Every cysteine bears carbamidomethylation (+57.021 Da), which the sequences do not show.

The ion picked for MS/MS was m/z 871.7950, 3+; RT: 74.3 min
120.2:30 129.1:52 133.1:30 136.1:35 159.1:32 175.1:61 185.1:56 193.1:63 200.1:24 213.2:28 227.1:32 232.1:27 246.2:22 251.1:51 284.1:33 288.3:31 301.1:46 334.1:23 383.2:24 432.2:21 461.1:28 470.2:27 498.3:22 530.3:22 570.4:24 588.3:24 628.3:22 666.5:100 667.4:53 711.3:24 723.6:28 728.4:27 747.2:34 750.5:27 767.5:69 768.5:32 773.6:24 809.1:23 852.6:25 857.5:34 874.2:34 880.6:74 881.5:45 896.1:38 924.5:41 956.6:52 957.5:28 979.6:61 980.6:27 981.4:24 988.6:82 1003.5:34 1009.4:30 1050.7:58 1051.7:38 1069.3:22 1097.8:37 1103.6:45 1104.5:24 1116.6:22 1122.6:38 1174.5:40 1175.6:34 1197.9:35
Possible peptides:
* KAGAGEITEVFACGTAAVITPVSHVK (99%)
Mods: only the fixed ones | Formula: C115H189N31O36S | Theoretical neutral mass: 2612.3632 Da | Explained intensity: 52% | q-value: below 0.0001 | Protein match: Branched-chain-amino-acid aminotransferase (ilvE, A0R066) | Taxon: Mycolicibacterium smegmatis
Fragment assignments:
120.2 30 Imm-F
129.1 52 y1-H2O or b3 2+
133.1 30 ?
136.1 35 ?
159.1 32 ?
175.1 61 ?
185.1 56 ?
193.1 63 b5 2+
200.1 24 b2
213.2 28 ?
227.1 32 ?
232.1 27 ?
246.2 22 y2
251.1 51 ?
284.1 33 ?
288.3 31 ?
301.1 46 ?
334.1 23 ?
383.2 24 y3
432.2 21 ?
461.1 28 ?
470.2 27 y4
498.3 22 ?
530.3 22 ?
570.4 24 ?
588.3 24 ?
628.3 22 ?
666.5 100 y6
667.4 53 y6 13C
711.3 24 b8-NH3 or y14-H2O 2+
723.6 28 ?
728.4 27 b8
747.2 34 b15 2+
750.5 27 y7-NH3
767.5 69 y7
768.5 32 y7 13C
773.6 24 b16-H2O 2+
809.1 23 b17-H2O 2+
852.6 25 ?
857.5 34 b9
874.2 34 ?
880.6 74 y8
881.5 45 y8 13C
896.1 38 ?
924.5 41 ?
956.6 52 b10
957.5 28 b10 13C
979.6 61 y9
980.6 27 y9 13C
981.4 24 ?
988.6 82 ?
1003.5 34 ?
1009.4 30 ?
1050.7 58 y10
1051.7 38 y10 13C
1069.3 22 ?
1097.8 37 ?
1103.6 45 b11
1104.5 24 b11 13C
1116.6 22 ?
1122.6 38 ?
1174.5 40 b12
1175.6 34 b12 13C
1197.9 35 ?

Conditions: Source species: Mycolicibacterium smegmatis. Sample conditions: material: whole cells; medium: Middlebrook 7H9; time: mid-exponential phase (OD600 0.8); genotype: nagA deletion mutant. The peptides come from proteins digested with trypsin. Recorded on Orbitrap Fusion. Low-resolution MS/MS; allow 0.5 m/z on fragment masses.